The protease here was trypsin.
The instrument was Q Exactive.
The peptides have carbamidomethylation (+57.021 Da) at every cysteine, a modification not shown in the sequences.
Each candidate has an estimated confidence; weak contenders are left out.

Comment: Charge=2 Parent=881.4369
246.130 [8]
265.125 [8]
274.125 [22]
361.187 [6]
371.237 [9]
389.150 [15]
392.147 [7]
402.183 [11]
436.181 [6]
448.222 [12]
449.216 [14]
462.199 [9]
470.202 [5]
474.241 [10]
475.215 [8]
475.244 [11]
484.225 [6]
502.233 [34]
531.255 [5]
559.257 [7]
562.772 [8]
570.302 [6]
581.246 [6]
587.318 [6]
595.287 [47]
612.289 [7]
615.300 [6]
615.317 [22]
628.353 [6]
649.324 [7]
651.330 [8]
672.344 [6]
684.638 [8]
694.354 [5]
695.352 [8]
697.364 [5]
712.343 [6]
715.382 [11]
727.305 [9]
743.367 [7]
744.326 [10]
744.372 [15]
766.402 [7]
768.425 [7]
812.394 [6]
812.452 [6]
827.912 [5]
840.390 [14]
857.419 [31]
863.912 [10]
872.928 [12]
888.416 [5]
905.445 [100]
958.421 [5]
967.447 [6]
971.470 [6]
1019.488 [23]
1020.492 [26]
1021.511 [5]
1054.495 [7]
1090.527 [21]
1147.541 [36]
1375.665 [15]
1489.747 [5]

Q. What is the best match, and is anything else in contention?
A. LCLDLGANPNVFGESR, 99%

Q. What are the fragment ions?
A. a2 at 246.130; b2 at 274.125; internal NVF at 361.187; internal CLD at 389.150; y4 at 448.222; a4 at 474.241; b4-H2O at 484.225; b4 at 502.233; a5 at 587.318; y5 at 595.287; b5 at 615.317; b6 at 672.344; y6 at 694.354; a7 at 715.382; b7 at 743.367; b8-NH3 at 840.390; b8 at 857.419; p-NH3++ at 872.928; y8-NH3 at 888.416; y8 at 905.445; y9 at 1019.488; y9 iso1 at 1020.492; y10 at 1090.527; y11 at 1147.541; y13 at 1375.665

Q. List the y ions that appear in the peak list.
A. y4, y5, y6, y8, y9, y10, y11 and y13.

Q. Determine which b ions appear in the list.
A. b2, b4, b5, b6, b7 and b8.

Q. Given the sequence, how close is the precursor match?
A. The deviation from the calculated m/z of 881.4331 is +4.4 ppm.